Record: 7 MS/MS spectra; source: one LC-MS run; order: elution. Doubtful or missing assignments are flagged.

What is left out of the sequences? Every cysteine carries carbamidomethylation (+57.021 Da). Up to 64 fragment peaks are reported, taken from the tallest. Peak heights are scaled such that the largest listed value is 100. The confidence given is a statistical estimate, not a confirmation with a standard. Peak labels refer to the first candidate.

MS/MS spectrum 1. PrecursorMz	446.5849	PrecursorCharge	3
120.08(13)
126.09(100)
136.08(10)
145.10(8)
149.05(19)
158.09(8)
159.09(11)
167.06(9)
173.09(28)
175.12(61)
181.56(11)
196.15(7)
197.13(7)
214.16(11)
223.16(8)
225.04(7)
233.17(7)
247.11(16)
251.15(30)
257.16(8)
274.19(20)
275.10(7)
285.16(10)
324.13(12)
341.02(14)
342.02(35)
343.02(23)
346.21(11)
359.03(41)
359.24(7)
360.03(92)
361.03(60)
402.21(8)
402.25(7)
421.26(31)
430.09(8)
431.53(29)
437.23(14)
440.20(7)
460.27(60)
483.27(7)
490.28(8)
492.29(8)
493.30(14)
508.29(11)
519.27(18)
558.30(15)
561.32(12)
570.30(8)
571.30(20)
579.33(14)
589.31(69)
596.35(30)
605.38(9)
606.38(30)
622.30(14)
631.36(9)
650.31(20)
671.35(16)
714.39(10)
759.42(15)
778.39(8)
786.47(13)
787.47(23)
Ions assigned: 126.09 is Imm-K(ac)-NH3, 158.09 is y1-NH3, 159.09 is Imm-W, 175.12 is y1, 223.16 is a2, 251.15 is b2, 257.16 is y2-NH3, 274.19 is y2, 421.26 is b3, 460.27 is y3, 490.28 is b4-H2O, 508.29 is b4, 561.32 is b5-H2O, 571.30 is y4-H2O, 579.33 is b5, 589.31 is y4, 759.42 is y5
Best candidate: LHK(ac)SAK(ac)EWVR
P(correct): 90%
Modified residues: acetylation on K3 and acetylation on K6
Share of listed intensity explained: 38%
Source protein: Phosphatidylinositol 4-kinase STT4 (STT4, P37297)
Location: 950-959

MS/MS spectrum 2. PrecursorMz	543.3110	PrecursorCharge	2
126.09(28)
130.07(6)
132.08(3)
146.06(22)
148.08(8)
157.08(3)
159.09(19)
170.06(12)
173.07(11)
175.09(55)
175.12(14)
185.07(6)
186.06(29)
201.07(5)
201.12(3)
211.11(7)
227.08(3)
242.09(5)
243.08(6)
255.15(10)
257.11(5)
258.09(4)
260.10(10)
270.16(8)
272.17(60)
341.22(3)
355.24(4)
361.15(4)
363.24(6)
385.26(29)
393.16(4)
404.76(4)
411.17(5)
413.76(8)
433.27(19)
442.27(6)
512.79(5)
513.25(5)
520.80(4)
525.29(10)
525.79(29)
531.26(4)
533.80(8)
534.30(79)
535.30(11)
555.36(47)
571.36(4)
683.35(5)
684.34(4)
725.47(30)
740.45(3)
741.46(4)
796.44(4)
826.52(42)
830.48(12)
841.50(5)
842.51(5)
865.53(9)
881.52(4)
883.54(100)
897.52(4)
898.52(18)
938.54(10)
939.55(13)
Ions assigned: 159.09 is Imm-W, 175.12 is y1, 255.15 is y2-NH3, 272.17 is y2, 385.26 is y3, 534.30 is precursor-H2O(2+), 683.35 is b5-H2O, 684.34 is b5-NH3, 741.46 is y5, 796.44 is b6-H2O, 842.51 is y6, 881.52 is y7-H2O
Best candidate: WGTKK(succ)LPR
P(correct): 65%
Alternatives: WGTK(succ)KLPR (20%)
The fragments leave the site open.
Source protein: Large ribosomal subunit protein uL3 (RPL3, P14126)
Location: 233-240

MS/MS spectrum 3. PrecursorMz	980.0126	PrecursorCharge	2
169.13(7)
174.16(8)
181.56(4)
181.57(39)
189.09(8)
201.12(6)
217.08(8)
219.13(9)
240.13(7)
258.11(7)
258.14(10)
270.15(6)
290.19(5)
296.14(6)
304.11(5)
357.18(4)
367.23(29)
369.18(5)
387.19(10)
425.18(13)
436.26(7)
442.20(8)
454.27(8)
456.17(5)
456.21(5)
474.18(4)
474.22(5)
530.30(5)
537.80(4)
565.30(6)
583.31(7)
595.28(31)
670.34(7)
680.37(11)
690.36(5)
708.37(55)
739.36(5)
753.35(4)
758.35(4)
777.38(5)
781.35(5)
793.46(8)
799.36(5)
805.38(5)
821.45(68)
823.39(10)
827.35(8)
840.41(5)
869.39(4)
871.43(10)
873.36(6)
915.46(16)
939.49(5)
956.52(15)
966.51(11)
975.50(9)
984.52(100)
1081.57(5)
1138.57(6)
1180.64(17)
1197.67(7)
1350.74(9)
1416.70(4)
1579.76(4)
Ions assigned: 189.09 is int ST, 201.12 is y2-H2O, 217.08 is int SE, 219.13 is y2, 240.13 is int K(ac)S-H2O, 258.14 is int K(ac)S, 296.14 is b3, 304.11 is int SES, 367.23 is int PVK(ac), 369.18 is int K(ac)SE-H2O, 387.19 is int K(ac)SE, 425.18 is b4, 454.27 is int PVK(ac)S, 474.22 is int K(ac)SES, 530.30 is int YPVK(ac), 583.31 is int PVK(ac)SE, 595.28 is b5, 670.34 is int PVK(ac)SES, 680.37 is a6, 690.36 is b6-H2O, 708.37 is b6, 793.46 is a7, 821.45 is b7, 956.52 is a8, 966.51 is b8-H2O, 975.50 is y9, 984.52 is b8, 1081.57 is b9, 1138.57 is y10, 1180.64 is b10, 1350.74 is b11
Best candidate: GTHEK(ac)LLYPVK(ac)SESSTV
P(correct): 90%
Modified residues: acetylation on K5 and acetylation on K11
Share of listed intensity explained: 68%
Source protein: Phosphatidylinositol transfer protein PDR16 (PDR16, P53860)
Location: 335-351

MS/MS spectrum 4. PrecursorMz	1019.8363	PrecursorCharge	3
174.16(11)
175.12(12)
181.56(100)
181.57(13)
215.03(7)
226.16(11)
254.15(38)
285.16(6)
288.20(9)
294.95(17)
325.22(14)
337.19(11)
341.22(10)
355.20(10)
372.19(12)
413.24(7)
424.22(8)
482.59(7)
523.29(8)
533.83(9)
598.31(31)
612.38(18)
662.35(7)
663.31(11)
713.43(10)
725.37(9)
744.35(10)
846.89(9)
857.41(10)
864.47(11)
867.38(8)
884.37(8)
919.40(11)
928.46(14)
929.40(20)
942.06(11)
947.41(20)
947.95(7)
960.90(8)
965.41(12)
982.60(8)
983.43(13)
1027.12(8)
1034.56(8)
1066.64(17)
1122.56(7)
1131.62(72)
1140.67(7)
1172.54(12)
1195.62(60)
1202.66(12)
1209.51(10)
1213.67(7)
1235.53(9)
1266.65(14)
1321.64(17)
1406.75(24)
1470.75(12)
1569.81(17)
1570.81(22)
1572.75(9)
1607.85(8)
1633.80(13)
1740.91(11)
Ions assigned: 175.12 is y1, 226.16 is a3, 254.15 is b3, 355.20 is int PGVT, 523.29 is b6-H2O, 598.31 is y4, 864.47 is y8-CH4SO, 928.46 is y8, 1131.62 is y10-CH4SO, 1172.54 is b22-NH3(2+), 1195.62 is y10, 1202.66 is y11-CH4SO, 1266.65 is y11, 1406.75 is y13-CH4SO, 1470.75 is y13, 1569.81 is y14-CH4SO, 1570.81 is y14-CH4SO iso1, 1633.80 is y14
Best candidate: VPGVTSISCDTHK(ac)YGFAPK(ac)GSSVIM(ox)YR
P(correct): 40%

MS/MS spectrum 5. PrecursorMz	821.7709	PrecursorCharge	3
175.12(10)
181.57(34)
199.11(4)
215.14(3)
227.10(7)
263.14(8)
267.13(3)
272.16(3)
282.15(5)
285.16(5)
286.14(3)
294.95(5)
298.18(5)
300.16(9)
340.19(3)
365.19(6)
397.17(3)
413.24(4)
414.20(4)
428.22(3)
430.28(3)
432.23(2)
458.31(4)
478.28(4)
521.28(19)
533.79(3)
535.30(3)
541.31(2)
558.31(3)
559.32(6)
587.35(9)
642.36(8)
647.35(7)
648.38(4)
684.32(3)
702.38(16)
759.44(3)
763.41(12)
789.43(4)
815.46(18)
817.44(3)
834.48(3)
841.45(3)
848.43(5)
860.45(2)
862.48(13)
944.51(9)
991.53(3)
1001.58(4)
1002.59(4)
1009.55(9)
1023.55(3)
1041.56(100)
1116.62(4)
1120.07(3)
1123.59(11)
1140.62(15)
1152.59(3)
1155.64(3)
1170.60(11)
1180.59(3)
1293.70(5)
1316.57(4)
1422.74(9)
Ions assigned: 175.12 is y1, 199.11 is int EP-CO, 227.10 is int EP, 272.16 is int K(ac)E-CO, 282.15 is int K(ac)E-H2O, 285.16 is int NK(ac), 286.14 is int GLD, 300.16 is int K(ac)E, 340.19 is int PEI, 365.19 is b3, 413.24 is int EK(ac)I, 414.20 is int NK(ac)E, 432.23 is int FNK(ac), 458.31 is y3, 478.28 is b4, 521.28 is y8(2+), 535.30 is b5, 587.35 is y4, 647.35 is b11(2+), 648.38 is b6, 702.38 is y5, 763.41 is b7, 815.46 is y6, 834.48 is a8, 862.48 is b8, 944.51 is y7, 991.53 is b9-H2O, 1009.55 is b9, 1023.55 is y8-H2O, 1041.56 is y8, 1123.59 is b10, 1152.59 is y9-H2O, 1170.60 is y9, 1293.70 is b11, 1422.74 is b12
Best candidate: INHLGLDVFNK(ac)EPEIDEK(ac)IR
P(correct): 90%
Modified residues: acetylation on K11 and acetylation on K18
Share of listed intensity explained: 69%
Source protein: Putative 2-hydroxyacid dehydrogenase YGL185C (YGL185C, P53100)
Location: 311-330

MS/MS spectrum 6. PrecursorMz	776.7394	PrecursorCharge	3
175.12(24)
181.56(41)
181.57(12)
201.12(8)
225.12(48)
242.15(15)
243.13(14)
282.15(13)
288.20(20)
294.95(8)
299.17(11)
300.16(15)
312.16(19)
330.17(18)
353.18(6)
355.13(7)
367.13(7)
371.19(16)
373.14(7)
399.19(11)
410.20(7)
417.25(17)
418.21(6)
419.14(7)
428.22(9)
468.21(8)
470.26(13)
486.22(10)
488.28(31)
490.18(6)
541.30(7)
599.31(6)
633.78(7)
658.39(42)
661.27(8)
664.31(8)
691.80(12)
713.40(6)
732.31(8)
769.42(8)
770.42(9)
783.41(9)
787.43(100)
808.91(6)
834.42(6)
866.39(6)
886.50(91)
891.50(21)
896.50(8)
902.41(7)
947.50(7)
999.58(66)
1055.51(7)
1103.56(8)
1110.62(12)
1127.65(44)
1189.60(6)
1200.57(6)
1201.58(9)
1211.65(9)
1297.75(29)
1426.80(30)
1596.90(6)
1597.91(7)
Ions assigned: 175.12 is y1, 355.13 is b3-H2O, 373.14 is b3, 418.21 is y3, 468.21 is b4-H2O, 486.22 is b4, 599.31 is b5, 664.31 is y5, 770.42 is y6-CH4SO, 834.42 is y6, 947.50 is y7, 1189.60 is y9
Best candidate: ENELLLPSELNQLK(ac)M(ox)VNER selected as M+1
P(correct): 90%
Modified residues: acetylation on K14 and oxidation on M15
Share of listed intensity explained: 10%
Source protein: DNA-directed RNA polymerase III subunit RPC3 (RPC82, P32349)
Location: 615-633

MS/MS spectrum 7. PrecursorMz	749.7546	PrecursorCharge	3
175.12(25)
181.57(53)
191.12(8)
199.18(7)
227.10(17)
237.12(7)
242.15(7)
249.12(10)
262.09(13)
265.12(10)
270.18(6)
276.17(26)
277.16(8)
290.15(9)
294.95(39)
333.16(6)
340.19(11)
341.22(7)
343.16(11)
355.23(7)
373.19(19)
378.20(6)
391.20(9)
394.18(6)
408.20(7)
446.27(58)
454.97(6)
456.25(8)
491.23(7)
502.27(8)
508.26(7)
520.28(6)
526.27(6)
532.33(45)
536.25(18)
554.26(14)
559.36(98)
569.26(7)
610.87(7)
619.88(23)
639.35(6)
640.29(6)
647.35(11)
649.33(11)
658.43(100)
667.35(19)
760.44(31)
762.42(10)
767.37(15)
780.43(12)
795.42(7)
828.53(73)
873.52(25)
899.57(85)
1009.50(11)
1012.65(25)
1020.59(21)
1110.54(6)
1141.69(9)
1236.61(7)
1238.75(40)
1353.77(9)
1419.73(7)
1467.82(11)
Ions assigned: 175.12 is y1, 227.10 is int PE, 237.12 is int TY-CO, 242.15 is int AK(ac), 249.12 is int FT, 265.12 is int TY, 270.18 is int K(ac)V, 276.17 is y2, 277.16 is int YL, 290.15 is b3, 340.19 is int PEL, 341.22 is int LIN, 343.16 is int IND, 355.23 is int LAK(ac), 373.19 is b4-H2O, 378.20 is int TYL, 391.20 is b4, 446.27 is y3, 456.25 is int LIND, 526.27 is a5, 536.25 is b5-H2O, 554.26 is b5, 559.36 is y4, 610.87 is y10-H2O(2+), 619.88 is y10(2+), 639.35 is a6, 649.33 is b6-H2O, 658.43 is y5, 667.35 is b6, 762.42 is b7-H2O, 780.43 is b7, 795.42 is b14(2+), 828.53 is y6, 899.57 is y7, 1009.50 is b9, 1012.65 is y8, 1141.69 is y9, 1238.75 is y10, 1353.77 is y11, 1419.73 is b13, 1467.82 is y12
Best candidate: AAFTYLINDPELAK(ac)VLK(ac)TR
P(correct): 90%
Modified residues: acetylation on K14 and acetylation on K17
Share of listed intensity explained: 71%
Source protein: Mitochondrial escape protein 2 (YME2, P32843)
Location: 770-788

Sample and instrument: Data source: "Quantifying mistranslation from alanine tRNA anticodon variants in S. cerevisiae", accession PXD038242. Derived from Saccharomyces cerevisiae. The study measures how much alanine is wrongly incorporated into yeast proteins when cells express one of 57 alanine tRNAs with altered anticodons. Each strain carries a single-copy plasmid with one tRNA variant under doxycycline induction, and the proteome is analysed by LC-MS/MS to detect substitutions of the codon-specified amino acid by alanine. Recorded for this sample: material: cells; medium: medium lacking leucine and uracil. Peptides were produced with trypsin as the protease. For these measurements the instrument was Orbitrap Eclipse and fragmentation was done by HCD.